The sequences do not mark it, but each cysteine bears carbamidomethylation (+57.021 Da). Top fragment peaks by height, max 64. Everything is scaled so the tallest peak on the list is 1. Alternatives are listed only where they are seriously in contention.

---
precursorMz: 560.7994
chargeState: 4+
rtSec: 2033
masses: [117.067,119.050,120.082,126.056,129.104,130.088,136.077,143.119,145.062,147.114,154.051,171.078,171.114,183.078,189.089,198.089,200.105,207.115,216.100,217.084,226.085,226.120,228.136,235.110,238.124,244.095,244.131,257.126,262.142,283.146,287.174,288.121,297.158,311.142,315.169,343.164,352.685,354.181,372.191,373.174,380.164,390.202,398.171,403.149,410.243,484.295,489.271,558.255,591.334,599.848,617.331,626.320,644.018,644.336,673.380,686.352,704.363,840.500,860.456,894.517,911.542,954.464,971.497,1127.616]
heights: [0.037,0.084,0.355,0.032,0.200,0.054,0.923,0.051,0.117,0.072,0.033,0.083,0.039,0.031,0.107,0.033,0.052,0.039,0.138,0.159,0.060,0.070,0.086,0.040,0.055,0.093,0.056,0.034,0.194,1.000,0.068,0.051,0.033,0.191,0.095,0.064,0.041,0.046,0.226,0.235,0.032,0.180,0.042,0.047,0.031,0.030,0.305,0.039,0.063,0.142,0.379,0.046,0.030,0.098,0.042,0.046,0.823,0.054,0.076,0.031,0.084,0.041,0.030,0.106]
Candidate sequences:
1. YFSEADKIKVAQGVSGAVQDK - 99%
Modified residues: none
Chemical formula: C99H158N26O33
Theoretical neutral mass: 2239.1485 Da
Mass error: +8.9 ppm
Explained intensity: 83%
Peak identities: internal SG-CO at 117.067 | immonium F at 120.082 | y1-H2O+ at 129.104 | y1-NH3+ at 130.088 | immonium Y at 136.077 | internal VA-CO at 143.119 | internal SG at 145.062 | y1+ at 147.114 | internal VA at 171.114 | internal SE-CO at 189.089 | internal SGA-H2O at 198.089 | internal AQ at 200.105 | internal FS-CO at 207.115 | internal SGA at 216.100 | internal SE at 217.084 | internal VQ at 228.136 | internal FS at 235.110 | internal QD at 244.095 | y2-H2O+ at 244.131 | internal AQG at 257.126 | y2+ at 262.142 | a2+ at 283.146 | internal SEA at 288.121 | b2+ at 311.142 | internal ADK at 315.169 | internal VQD at 343.164 | y7++ at 352.685 | y3-H2O+ at 372.191 | y3-NH3+ at 373.174 | b3-H2O+ at 380.164 | y3+ at 390.202 | b3+ at 398.171 | internal SEAD at 403.149 | y4+ at 489.271 | y6+ at 617.331 | y19+++ at 644.018 | y7-H2O+ at 686.352 | y7+ at 704.363 | y9+ at 860.456 | b8+ at 954.464 | y10-NH3+ at 971.497

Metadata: Sample from Homo sapiens. Enzyme: trypsin. Method used for fragmentation: HCD.